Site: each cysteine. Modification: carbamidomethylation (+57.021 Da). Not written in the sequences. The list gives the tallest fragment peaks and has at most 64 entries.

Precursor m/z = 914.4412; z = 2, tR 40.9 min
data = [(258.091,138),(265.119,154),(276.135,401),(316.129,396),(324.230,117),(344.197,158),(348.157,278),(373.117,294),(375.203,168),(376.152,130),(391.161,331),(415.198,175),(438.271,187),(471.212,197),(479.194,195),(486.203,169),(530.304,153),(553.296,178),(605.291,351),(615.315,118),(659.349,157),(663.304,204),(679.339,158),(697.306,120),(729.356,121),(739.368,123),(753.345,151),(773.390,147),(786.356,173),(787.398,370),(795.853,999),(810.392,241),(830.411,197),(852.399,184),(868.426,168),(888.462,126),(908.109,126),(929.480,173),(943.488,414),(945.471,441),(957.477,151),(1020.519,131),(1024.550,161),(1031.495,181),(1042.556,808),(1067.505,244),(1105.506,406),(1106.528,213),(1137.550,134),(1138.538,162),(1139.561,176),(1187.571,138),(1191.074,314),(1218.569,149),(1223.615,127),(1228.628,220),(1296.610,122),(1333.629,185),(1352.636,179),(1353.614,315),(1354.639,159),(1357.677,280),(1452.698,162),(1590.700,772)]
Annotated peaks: 471.21 [y4] | 1223.62 [y11] | 605.29 [b5] | 773.39 [b7 +PA] | 830.41 [b8 +G] | 943.49 [b9 +L] | 1042.56 [b10 +V] | 1228.63 [b11 +W] | 1357.68 [b12 +E] | 344.20 [b3-H2O] | 1024.55 [b10-H2O] | 391.16 [int FQD] | 415.20 [int VWE] | 438.27 [int PAGLV] | 479.19 [int WEY]
Shortlist:
1. LTFQDPAGLVWEYTTS (probable)
PTMs: none; Chemical formula: C85H122N18O27; Theoretical neutral mass: 1826.8727 Da; Bonds covered: 7 of 15; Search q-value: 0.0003; Protein: Nucleoside triphosphate pyrophosphohydrolase (MXAN_4741, Q1D370); Taxon: Myxococcus xanthus

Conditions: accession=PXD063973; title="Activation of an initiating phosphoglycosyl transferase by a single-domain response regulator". organism=Myxococcus xanthus DK 1622. Conditions of this sample: strain: DK1622 background; material: cells. The enzyme used for digestion was trypsin. Instrument and fragmentation method: Orbitrap Exploris 480, HCD.